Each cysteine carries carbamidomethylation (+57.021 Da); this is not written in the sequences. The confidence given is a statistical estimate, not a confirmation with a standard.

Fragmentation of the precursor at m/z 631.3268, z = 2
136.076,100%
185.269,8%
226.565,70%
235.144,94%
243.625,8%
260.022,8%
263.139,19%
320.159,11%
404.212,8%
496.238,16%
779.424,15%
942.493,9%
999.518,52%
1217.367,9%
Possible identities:
1. YVGYGLIDAYK	90%
Mods: none
Molecular formula: C61H88N12O17
Calculated monoisotopic mass: 1260.6390 Da
Precursor error: +0.0 ppm
Explained intensity: 74%
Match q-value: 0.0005
Order not fixed by the main ion series: Y1-V2, G5-I7, D8-K11
What each peak is: Imm-Y 136.076 | a2 235.144 | b2 263.139 | b3 320.159 | y4 496.238 | y7 779.424 | y8 942.493 | y9 999.518

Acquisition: Origin (species): Fervidobacterium gondwanense DSM 13020. Conditions of this sample: strain: DSM 13020; genome: CP126501. Digest: trypsin. The mass spectrometer was Orbitrap Exploris 480.